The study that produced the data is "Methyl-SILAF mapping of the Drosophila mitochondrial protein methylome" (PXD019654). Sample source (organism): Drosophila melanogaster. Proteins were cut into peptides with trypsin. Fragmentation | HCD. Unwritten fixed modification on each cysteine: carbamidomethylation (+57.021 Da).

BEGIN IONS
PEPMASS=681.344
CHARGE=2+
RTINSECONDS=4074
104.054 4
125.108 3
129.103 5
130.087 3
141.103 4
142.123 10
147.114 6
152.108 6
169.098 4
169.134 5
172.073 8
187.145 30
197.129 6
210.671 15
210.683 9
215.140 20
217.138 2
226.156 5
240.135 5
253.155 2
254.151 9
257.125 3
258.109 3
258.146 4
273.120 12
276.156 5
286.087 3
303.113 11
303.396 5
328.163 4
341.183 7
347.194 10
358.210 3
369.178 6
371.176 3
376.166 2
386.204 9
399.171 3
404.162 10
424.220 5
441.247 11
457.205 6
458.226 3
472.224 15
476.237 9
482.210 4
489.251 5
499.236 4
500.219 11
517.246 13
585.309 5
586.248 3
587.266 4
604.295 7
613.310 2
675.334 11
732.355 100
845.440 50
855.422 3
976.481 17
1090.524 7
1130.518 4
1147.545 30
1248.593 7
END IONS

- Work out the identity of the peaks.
  147.114 = y1; 276.156 = y2; 347.194 = y3; 476.237 = y4; 604.295 = y5; 675.334 = y6; 732.355 = y7; 845.440 = y8; 976.481 = y9; 1090.524 = y10; 1147.545 = y11; 1248.593 = y12; 215.140 = b2; 386.204 = b4; 517.246 = b5; 129.103 = y1-H2O; 130.087 = y1-NH3; 258.146 = y2-H2O; 458.226 = y4-H2O; 587.266 = y5-NH3; 1130.518 = y11-NH3; 197.129 = b2-H2O; 254.151 = b3-H2O; 369.178 = b4-NH3; 499.236 = b5-H2O; 500.219 = b5-NH3; 613.310 = b6-NH3; 187.145 = a2; 358.210 = a4; 489.251 = a5; 172.073 = internal GN; 257.125 = internal GAQ; 258.109 = internal QE; 273.120 = internal TGN; 303.113 = internal GNM; 404.162 = internal TGNM; 104.054 = imm M

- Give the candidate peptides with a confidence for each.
  LTGNMIGAQEAEK
P(correct): 0.99
Not ruled out: none